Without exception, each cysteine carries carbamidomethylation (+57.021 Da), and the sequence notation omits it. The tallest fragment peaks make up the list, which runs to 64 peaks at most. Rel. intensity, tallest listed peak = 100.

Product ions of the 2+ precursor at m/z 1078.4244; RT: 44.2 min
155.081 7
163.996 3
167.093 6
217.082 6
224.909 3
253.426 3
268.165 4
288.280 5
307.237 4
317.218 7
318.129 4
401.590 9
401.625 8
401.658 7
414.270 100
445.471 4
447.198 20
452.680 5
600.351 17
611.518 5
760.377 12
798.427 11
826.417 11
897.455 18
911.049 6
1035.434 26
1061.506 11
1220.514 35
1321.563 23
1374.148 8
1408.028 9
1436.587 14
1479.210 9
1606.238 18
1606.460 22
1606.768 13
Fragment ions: 317.218 = y3 | 414.270 = y4 | 600.351 = y5 | 760.377 = y6 | 1035.434 = y8 | 1220.514 = y10 | 1321.563 = y11 | 1436.587 = y12 | 217.082 = b2 | 318.129 = b3 | 155.081 = int(PG) | 268.165 = int(PGI)
Interpretation: SETCNQDTGQCDCWPGIK
Confidence in the match: near certain, 99%
Alternatives: none in contention
Mods: only the fixed ones
Monoisotopic mass: 2154.8405 Da
Precursor error: -2.9 ppm
Intensity explained: 54%
Cleavages seen: 10 of 17
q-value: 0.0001
Protein: Laminin subunit alpha-1 (A0A5K4FDV5)
Location: 1822-1839
Organism: Schistosoma mansoni
Measured neutral mass: 2154.834 Da
Order taken from the database: S1-E2, C4-Q6, G9-Q10, C11-D12, G16-K18

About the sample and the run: Sampled organism(s): Schistosoma mansoni. Conditions of this sample: material: esophageal fragment of adult worm; time: adult, 45 days after mouse infection. Proteins were subjected to digestion with trypsin. Recorded on Q Exactive HF.